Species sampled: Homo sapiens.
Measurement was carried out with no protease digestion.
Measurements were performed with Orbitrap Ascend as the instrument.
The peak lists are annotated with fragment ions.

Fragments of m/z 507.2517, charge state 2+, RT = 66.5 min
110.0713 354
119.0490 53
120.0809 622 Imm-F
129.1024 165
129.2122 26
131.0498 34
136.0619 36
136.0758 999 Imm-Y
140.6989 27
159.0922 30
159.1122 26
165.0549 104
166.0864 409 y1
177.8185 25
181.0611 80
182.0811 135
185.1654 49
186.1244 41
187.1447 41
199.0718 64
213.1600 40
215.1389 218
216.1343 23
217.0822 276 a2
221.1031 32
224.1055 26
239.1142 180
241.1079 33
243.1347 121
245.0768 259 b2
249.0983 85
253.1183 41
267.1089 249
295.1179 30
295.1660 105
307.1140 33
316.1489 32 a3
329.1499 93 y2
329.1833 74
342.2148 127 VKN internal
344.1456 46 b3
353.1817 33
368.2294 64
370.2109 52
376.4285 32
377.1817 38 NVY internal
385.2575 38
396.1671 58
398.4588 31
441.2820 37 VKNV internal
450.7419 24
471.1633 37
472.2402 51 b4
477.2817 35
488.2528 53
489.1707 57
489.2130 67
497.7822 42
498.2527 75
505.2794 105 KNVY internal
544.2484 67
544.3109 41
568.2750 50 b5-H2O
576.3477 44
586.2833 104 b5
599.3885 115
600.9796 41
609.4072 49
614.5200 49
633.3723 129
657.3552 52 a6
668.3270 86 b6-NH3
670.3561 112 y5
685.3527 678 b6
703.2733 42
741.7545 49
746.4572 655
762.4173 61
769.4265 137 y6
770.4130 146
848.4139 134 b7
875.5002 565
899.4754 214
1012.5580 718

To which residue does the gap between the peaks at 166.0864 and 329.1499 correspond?
The gap comes to 163.0635. The residue that fits is tyrosine (Y), residue mass 163.0633.

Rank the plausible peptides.
DEVKNVYF - 99%
Probably mixed in: HEFLTPRL, charge 2, m/z 506.78; its peaks: b2 267.1089, y3 385.2575, y5 599.3885, y6 746.4572, y7 875.5002